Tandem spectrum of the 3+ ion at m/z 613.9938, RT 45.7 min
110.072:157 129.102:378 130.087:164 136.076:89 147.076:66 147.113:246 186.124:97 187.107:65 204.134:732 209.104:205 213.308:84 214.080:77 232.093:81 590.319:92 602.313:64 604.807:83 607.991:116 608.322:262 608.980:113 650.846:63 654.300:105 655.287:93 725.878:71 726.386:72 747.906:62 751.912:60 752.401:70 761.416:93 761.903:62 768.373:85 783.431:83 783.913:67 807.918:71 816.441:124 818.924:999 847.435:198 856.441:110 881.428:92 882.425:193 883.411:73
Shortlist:
1) AHEGARPMRAIFLADGK (90%)
Modified residues: none
Monoisotopic mass: 1838.9574 Da
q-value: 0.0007
Protein: Coronin-1B (Coro1b, Q9WUM3)
Residues: 217-233
Organism: Mus musculus
Precursor neutral mass: 1838.960 Da
Residues the ladder does not order: G4-A14
Assignments: 147.113 (y1) | 204.134 (y2) | 751.912 (y14++) | 816.441 (y15++) | 590.319 (y16+++) | 209.104 (b2) | 761.416 (b14++) | 818.924 (b15++) | 847.435 (b16++) | 129.102 (y1-H2O) | 130.087 (y1-NH3) | 186.124 (y2-H2O) | 187.107 (y2-NH3) | 752.401 (b14-H2O++) | 607.991 (parent-H2O+++) | 608.322 (parent-NH3+++) | 110.072 (immonium H)

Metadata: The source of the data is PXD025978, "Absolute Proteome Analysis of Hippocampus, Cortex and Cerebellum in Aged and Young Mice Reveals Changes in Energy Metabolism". organism=Mus musculus. Experimental condition: strain: C57BL/10J; extract: SDS lysate, MED FASP LysC and trypsin digest. Enzyme used for proteolysis: trypsin. Instrument: Q Exactive HF, HCD.